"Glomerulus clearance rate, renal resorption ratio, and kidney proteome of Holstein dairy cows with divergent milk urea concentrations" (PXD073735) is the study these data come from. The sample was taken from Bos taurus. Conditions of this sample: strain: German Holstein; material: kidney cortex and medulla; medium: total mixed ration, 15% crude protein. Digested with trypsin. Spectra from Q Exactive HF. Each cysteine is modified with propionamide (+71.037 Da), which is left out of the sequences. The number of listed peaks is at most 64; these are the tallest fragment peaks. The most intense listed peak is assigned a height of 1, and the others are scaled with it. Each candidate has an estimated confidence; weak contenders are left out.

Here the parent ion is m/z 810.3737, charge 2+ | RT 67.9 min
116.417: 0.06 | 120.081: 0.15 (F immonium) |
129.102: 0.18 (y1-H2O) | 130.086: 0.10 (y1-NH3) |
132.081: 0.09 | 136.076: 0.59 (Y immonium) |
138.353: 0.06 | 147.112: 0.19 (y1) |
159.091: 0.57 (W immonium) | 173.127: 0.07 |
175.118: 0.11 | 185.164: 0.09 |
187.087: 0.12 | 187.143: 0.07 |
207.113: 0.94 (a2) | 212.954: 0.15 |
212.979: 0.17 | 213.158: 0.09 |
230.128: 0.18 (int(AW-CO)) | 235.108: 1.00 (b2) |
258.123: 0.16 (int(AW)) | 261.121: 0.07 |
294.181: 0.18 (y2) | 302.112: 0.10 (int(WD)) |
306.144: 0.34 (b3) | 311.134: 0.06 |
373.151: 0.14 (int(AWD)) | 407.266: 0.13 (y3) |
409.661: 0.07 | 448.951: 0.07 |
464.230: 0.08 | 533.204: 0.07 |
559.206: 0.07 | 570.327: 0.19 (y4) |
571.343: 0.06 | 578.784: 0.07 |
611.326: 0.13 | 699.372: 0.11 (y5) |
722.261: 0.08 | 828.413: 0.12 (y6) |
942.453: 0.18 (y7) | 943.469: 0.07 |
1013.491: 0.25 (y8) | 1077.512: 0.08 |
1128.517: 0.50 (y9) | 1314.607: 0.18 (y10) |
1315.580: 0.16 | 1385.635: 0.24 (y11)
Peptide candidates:
#1 AYAWDANEEYLFK | 99%
Error: +1.5 ppm
Backbone bonds with an ion: 11 of 12
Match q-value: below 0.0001
From protein: Collectrin (CLTRN, Q0VCT4)
Position in protein: 39-51
Observed mass: 1618.733 Da
Order not fixed by the main ion series: A1-Y2